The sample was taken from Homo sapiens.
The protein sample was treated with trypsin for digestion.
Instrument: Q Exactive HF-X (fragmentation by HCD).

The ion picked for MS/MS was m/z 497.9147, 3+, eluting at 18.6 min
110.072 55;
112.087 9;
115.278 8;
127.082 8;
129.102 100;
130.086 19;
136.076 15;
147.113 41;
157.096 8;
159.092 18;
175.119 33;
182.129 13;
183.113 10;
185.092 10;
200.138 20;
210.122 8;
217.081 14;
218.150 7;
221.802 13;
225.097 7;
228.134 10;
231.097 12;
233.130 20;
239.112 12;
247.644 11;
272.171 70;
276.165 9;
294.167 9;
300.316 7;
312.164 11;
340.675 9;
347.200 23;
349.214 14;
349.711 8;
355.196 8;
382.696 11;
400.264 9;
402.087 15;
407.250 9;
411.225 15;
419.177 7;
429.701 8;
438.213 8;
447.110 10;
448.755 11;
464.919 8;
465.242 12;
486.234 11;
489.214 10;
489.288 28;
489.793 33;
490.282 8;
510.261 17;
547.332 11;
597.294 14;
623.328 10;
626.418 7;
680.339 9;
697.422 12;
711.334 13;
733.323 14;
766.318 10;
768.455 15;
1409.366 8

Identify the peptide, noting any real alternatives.
RHLSEGTNSYATR
Estimated confidence: 0.99

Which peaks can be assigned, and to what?
110.072: H immonium; 112.087: R-NH3 immonium; 136.076: Y immonium; 175.119: y1; 247.644: b4 2+; 276.165: y2; 294.167: b2; 312.164: b5 2+; 340.675: b6 2+; 347.200: y3; 407.250: b3; 510.261: y4; 597.294: y5; 623.328: b5; 680.339: b6; 711.334: y6

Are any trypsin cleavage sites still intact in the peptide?
1, after R1.

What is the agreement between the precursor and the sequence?
The theoretical m/z is 497.9148, which gives an error of -0.2 ppm.

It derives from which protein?
MORC family CW-type zinc finger protein 3 (MORC3, Q14149), residues 511 to 523.